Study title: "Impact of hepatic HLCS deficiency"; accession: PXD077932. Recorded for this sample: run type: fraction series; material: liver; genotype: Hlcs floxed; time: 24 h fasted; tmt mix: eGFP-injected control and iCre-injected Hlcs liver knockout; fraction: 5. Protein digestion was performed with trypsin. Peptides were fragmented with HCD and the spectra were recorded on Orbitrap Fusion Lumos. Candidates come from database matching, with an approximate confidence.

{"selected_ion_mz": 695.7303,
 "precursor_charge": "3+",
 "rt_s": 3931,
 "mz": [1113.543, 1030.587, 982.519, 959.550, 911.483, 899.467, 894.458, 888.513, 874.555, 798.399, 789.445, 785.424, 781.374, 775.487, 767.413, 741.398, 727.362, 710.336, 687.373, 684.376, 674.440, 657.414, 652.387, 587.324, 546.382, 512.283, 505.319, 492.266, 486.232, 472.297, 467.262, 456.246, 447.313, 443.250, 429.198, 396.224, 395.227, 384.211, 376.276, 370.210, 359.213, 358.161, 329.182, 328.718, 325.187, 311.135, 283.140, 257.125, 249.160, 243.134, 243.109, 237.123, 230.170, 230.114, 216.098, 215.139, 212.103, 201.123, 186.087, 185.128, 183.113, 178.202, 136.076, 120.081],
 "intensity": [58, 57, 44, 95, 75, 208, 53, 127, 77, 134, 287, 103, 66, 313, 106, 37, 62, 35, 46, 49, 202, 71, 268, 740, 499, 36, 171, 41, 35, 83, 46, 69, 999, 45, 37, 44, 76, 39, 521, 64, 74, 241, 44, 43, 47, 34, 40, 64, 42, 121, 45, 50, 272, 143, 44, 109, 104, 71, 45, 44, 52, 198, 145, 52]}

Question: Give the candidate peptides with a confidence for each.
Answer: LEDIANAALAASAVTQVAK(+229.16)
How sure: secure, 99%

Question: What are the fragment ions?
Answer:
mz,ion
447.313,y2
376.276,y1
546.382,y3
775.487,y5
230.170,intact tag
358.161,b3
674.440,y4
230.114,int. TQ
798.399,b8
243.134,b2
215.139,a2
212.103,int. TQ-H2O
874.555,y6
911.483,b9
201.123,int. VT
657.414,y4-NH3
781.374,b8-NH3
370.210,int. IANA
257.125,int. ANA
727.362,b7
894.458,b9-NH3
183.113,int. VT-H2O
186.087,int. AN
982.519,b10
185.128,int. IA
329.182,int. VTQ
429.198,int. EDIA
710.336,b7-NH3

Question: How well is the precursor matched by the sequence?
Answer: Error +0.5 ppm vs. calculated m/z 695.7300.